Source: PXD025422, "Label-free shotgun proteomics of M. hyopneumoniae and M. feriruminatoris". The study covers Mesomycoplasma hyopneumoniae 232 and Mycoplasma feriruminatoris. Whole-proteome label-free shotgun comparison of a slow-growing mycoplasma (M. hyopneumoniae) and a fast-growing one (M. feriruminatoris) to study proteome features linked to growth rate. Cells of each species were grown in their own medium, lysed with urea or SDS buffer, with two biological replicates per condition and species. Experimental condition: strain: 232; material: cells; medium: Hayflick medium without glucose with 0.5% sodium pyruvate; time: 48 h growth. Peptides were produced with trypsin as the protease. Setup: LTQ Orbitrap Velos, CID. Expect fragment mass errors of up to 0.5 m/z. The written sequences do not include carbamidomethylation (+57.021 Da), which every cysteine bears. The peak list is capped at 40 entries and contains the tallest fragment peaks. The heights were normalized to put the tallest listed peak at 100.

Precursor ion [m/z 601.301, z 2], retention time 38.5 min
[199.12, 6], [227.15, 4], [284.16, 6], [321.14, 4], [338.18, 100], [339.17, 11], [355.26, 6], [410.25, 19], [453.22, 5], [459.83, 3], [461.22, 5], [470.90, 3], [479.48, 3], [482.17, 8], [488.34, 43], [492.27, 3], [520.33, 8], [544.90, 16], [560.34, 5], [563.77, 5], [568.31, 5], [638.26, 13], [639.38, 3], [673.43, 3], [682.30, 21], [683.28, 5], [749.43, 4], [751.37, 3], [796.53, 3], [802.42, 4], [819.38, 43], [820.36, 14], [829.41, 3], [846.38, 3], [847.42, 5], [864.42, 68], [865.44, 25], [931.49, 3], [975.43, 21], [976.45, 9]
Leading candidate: LIGVHNDDYR - very high, 99%
Mods: none | Chemical formula: C52H80N16O17 | Calculated monoisotopic mass: 1200.5887 Da | Protein's organism: Mesomycoplasma hyopneumoniae | Order taken from the database: Y9-R10
Matched peaks: 199.12 (a2), 227.15 (b2), 284.16 (b3), 321.14 (y2-NH3), 338.18 (y2), 355.26 (a4), 410.25 (y6(2+)), 453.22 (y3), 459.83 (y7(2+)), 488.34 (y8(2+)), 520.33 (b5), 544.90 (y9(2+)), 568.31 (y4), 682.30 (y5), 683.28 (y5 M+1), 749.43 (b7), 819.38 (y6), 820.36 (y6 M+1), 846.38 (b8-H2O), 847.42 (b8-NH3), 864.42 (b8), 865.44 (b8 M+1), 975.43 (y8), 976.45 (y8 M+1)